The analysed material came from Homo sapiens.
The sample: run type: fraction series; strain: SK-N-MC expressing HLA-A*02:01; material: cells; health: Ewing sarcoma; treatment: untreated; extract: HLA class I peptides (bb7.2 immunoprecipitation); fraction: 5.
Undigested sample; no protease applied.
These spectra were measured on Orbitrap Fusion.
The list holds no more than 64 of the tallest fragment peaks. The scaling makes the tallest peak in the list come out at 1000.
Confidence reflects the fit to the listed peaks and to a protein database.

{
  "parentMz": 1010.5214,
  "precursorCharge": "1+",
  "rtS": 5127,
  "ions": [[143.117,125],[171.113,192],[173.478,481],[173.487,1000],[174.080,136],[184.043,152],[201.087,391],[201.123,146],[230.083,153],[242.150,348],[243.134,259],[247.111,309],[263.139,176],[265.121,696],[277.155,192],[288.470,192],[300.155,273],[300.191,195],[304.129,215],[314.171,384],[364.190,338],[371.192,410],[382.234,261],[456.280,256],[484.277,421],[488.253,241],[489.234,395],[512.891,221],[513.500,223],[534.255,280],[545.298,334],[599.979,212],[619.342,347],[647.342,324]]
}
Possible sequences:
1. GLAELYVM[+15.9949]V (0.65)
2. LAGEIYVM[+15.9949]V (0.30)
Fragment annotation, assuming the first: 265.12 [y2+] | 364.19 [y3+] | 171.11 [b2+] | 242.15 [b3+] | 371.19 [b4+] | 484.28 [b5+] | 647.34 [b6+] | 201.12 [y2-CH4SO+] | 247.11 [y2-H2O+] | 300.19 [y3-CH4SO+] | 143.12 [a2+] | 456.28 [a5+] | 619.34 [a6+] | 314.17 [internal LAE]